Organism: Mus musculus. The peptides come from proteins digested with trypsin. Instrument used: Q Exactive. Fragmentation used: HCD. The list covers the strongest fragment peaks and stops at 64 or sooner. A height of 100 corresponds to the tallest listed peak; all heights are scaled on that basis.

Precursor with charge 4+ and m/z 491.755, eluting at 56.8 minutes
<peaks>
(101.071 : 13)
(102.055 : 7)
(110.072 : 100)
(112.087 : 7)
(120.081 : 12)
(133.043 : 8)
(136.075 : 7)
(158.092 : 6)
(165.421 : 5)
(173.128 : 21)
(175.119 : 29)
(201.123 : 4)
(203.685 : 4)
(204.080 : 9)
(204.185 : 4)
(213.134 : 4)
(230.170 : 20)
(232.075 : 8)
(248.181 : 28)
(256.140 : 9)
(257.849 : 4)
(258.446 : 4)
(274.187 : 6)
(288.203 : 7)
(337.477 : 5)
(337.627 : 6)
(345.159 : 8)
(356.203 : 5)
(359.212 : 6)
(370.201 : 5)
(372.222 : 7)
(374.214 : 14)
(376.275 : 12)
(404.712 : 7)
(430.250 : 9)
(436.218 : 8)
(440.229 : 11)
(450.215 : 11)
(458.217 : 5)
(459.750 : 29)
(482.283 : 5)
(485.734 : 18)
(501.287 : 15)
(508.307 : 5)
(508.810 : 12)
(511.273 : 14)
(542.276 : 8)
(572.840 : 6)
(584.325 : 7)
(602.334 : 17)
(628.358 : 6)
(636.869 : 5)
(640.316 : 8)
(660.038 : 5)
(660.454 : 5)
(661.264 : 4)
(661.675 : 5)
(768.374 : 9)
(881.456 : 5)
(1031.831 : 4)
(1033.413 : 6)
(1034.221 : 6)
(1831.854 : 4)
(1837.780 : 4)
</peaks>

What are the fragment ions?
Q immonium = 101.071, E immonium = 102.055, H immonium = 110.072, R-NH3 immonium = 112.087, C(cam) immonium = 133.043, y1-NH3 = 158.092, y1 = 175.119, internal-C(cam)A-CO = 204.080, tag ion = 230.170, internal-C(cam)A = 232.075, y4^2 = 256.140, internal-C(cam)AL = 345.159, y3-H2O = 356.203, b1 = 359.212, b5^2 = 370.201, y3 = 374.214, b2 = 430.250, b6^2 = 450.215, b7^2 = 485.734, b3 = 501.287, y4 = 511.273, b8^2 = 542.276, b4-H2O = 584.325, b4 = 602.334, y5 = 640.316, y6 = 768.374, y7 = 881.456

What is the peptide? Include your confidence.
{"(tmt)-EAATHC(cam)ALLQEHAQR": "firm, 99%"}